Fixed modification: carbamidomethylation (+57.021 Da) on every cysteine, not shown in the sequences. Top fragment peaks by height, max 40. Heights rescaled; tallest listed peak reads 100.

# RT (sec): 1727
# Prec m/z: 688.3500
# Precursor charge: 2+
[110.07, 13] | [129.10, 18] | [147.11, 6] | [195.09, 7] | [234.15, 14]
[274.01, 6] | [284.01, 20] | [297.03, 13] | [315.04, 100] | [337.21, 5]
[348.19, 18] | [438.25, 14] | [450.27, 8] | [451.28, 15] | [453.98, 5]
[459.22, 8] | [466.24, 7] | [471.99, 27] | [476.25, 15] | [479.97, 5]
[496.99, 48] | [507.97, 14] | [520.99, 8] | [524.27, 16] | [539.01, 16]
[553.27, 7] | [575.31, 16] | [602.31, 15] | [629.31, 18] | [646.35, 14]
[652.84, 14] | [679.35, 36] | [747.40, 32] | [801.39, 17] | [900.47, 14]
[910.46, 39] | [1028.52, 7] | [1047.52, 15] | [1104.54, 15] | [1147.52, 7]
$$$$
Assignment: ATVGHYTAVQNSK
Conf.: high
Mods: none | Molecular formula: C59H94N18O20 | Monoisotopic mass: 1374.6892 Da | Error: -2.7 ppm | Matched intensity: 56% | Backbone bonds with an ion: 12 of 12 | Taxon: Homo sapiens | Residues the ladder does not order: none
Ion assignments:
910.46	y8
679.35	prec-H2O²⁺
747.40	y7
348.19	y3
629.31	b6
129.10	y1-H2O
801.39	b8
524.27	y9²⁺
575.31	y5
1104.54	y10
1047.52	y9
476.25	y4
602.31	y11²⁺
900.47	b9
438.25	a5
234.15	y2
652.84	y12²⁺
646.35	y6
110.07	imm H
459.22	y4-NH3
466.24	b5
195.09	int. GH
1028.52	b10
147.11	y1

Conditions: Organism: Homo sapiens. Peptide fragmentation: HCD.